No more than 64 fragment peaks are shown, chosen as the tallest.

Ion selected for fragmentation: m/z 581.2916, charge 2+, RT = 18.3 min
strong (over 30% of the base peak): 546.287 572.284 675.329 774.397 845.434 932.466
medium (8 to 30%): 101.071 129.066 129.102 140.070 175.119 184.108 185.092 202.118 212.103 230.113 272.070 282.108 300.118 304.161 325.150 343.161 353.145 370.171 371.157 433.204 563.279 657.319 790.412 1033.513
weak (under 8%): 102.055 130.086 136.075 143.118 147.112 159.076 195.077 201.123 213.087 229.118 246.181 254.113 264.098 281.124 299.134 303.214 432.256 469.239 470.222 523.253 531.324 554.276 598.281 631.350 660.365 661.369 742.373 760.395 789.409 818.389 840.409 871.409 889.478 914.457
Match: QTSAVELEER (confidence 99%)
Calculated monoisotopic mass: 1160.5673 Da
Error: +1.1 ppm
Share of listed intensity explained: 70%
Protein match: Myomesin-3 (MYOM3, Q5VTT5)
Neutral mass: 1160.569 Da
Matched peaks:
101.071 → a1
102.055 → Imm-E
159.076 → internal-SA
175.119 → y1
201.123 → internal-VE-CO
202.118 → a2
212.103 → b2-H2O
213.087 → b2-NH3
229.118 → internal-VE
230.113 → b2
299.134 → b3-H2O
300.118 → b3-NH3
304.161 → y2
370.171 → b4-H2O
371.157 → b4-NH3
433.204 → y3
469.239 → b5-H2O
470.222 → b5-NH3
546.287 → y4
572.284 → precursor-H2O 2+
598.281 → b6-H2O
657.319 → y5-H2O
675.329 → y5
774.397 → y6
840.409 → b8-H2O
845.434 → y7
914.457 → y8-H2O
932.466 → y8
1033.513 → y9

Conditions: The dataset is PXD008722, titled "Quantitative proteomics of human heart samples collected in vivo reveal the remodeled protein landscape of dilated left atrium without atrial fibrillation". Species sampled: Homo sapiens. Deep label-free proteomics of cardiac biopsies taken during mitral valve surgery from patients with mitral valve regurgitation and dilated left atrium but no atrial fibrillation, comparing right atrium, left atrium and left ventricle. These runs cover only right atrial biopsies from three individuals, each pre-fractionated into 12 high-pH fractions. Digestion protease: trypsin. Instrument used: Q Exactive. Fragmentation used: HCD.